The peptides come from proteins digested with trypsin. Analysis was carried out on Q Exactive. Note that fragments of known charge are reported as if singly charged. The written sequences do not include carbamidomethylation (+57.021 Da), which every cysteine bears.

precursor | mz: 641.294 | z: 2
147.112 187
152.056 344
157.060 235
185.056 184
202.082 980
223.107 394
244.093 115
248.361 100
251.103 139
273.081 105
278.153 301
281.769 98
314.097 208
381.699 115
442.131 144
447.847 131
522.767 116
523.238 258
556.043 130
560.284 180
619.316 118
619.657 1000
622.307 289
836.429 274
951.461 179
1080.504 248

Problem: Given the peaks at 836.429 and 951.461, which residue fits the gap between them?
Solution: The two peaks differ by 115.032; this matches aspartate (D), residue mass 115.027.

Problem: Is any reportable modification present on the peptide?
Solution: Modifications to report: none.

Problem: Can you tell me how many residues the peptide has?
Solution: It has 11 residues.

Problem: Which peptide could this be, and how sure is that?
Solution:
#1 SNEDTLVNMMK - 0.99

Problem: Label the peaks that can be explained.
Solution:
m/z 147.112: y1 +K
m/z 278.153: y2 +M
m/z 523.238: y4 +NM
m/z 622.307: y5 +V
m/z 836.429: y7 +TL
m/z 951.461: y8 +D
m/z 1080.504: y9 +E
m/z 202.082: b2 +SN
m/z 185.056: b2-NH3
m/z 314.097: b3-NH3
m/z 244.093: int(NE)